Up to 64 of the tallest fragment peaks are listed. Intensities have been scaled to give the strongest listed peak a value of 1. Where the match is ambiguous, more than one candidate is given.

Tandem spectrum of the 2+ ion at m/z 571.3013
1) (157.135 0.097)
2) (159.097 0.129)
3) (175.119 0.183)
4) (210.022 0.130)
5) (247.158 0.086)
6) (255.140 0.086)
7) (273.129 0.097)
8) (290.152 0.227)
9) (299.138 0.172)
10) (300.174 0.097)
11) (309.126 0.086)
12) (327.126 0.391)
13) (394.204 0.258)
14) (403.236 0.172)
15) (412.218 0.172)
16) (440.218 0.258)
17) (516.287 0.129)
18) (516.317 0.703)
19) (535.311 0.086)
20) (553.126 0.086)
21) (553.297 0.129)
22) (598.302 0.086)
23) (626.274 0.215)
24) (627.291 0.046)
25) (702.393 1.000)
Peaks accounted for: y1 at 175.119, y2 at 290.152, y3 at 403.236, y4 at 516.317, y5 at 702.393, b3 at 327.126, b4 at 440.218, b5 at 626.274, y2-NH3 at 273.129, b3-H2O at 309.126, a3 at 299.138, a4 at 412.218, a5 at 598.302, int(LW) at 300.174
Plausible peptides:
* [Gln->pyro-Glu]-QNTLWLLDR 99%
Formula: C52H80N14O15; Theoretical neutral mass: 1140.5928 Da; Precursor mass error: -4.1 ppm; Share of listed intensity explained: 75%; Bond coverage: 6 of 8; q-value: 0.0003; Neutral mass: 1140.588 Da; Order taken from the database: Q1-T3

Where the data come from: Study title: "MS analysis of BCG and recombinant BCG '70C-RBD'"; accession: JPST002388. Proteins were cut into peptides with trypsin. Acquired on TripleTOF 5600.